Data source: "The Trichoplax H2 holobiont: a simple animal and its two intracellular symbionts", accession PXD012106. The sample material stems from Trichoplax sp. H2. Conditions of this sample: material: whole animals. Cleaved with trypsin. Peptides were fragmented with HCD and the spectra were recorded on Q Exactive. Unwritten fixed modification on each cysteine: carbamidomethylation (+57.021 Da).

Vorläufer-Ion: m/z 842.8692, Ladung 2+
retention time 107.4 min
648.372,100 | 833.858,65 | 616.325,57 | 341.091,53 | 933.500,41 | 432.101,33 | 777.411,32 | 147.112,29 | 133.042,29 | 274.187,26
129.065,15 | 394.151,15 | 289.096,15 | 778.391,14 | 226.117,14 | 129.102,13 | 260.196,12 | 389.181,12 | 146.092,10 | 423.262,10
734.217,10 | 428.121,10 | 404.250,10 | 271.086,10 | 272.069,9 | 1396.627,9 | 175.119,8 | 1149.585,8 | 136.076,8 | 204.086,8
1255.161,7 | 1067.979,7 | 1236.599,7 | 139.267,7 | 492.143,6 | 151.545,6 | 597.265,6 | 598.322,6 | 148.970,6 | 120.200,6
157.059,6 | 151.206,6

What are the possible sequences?
QCCSTDGVEPQYIK
P(correct): 99%
Could also be: none found

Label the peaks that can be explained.
* 648.372 = y5
* 833.858 = precursor-H2O^2+
* 933.500 = y8
* 432.101 = b3-NH3
* 777.411 = y6
* 147.112 = y1
* 133.042 = imm C(cam)
* 289.096 = b2
* 226.117 = int(PQ)
* 129.102 = y1-H2O
* 260.196 = y2
* 389.181 = int(PQY)
* 423.262 = y3
* 734.217 = b6-H2O
* 271.086 = b2-H2O
* 272.069 = b2-NH3
* 1396.627 = y12
* 1149.585 = y10
* 136.076 = imm Y
* 1236.599 = y11

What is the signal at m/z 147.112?
The ion y1 gives the peak at m/z 147.112; it corresponds to the last residue (K), charge 1+.

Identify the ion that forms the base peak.
Ion: y5. m/z: 648.372. Corresponds to the last 5 residues (PQYIK), charge 1+.